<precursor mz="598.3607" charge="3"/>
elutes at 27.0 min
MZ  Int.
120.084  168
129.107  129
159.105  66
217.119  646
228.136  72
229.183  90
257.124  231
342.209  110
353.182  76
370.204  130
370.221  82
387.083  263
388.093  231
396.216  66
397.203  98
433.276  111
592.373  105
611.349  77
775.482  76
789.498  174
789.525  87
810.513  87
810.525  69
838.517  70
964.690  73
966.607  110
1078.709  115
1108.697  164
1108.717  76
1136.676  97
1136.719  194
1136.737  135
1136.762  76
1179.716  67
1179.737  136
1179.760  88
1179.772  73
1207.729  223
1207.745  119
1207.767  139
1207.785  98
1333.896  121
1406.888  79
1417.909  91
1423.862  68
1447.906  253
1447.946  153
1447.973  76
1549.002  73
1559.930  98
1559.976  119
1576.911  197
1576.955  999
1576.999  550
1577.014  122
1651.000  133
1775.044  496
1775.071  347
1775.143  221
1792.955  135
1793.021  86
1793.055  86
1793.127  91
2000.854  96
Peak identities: 217.12 is y2 | 1423.86 is y13 | 1651.00 is y15 | 257.12 is b3 | 370.20 is b4 | 611.35 is b7 | 370.22 is b8^2 | 1447.91 is b14 | 1576.96 is b15 | 353.18 is b4-NH3 | 1559.93 is b15-NH3 | 342.21 is a4 | 1793.06 is precursor
Peptide: AANLAGLKILRVINEPT
Confidence in the match: 99%
Close rivals: n/a
Intensity explained: 30% | Cleavages seen: 7 of 16 | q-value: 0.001 | Residues the ladder does not order: A5-L7, I9-N14, P16-T17

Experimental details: The sample material stems from Homo sapiens. HLA-DQ affinity purification with SPVL3 antibody from cell pellets, acid elution, offline C18 RP-HPLC fractionation at pH 2 (2-min fractions), with iRT peptides added; nanoLC C18 gradient, TripleTOF 5600, positive mode IDA with CID. Sample conditions: run type: fraction series; strain: IHW09072; material: HLA-homozygous B lymphoblastoid cells; medium: RPMI with 15% fetal bovine serum and sodium pyruvate; extract: HLA-DQ-bound peptides (SPVL3 antibody affinity eluate); fraction: RP-HPLC fraction 24. Note that the peptides were measured with no protease digestion. The experiment used TripleTOF 5600 as its mass spectrometer.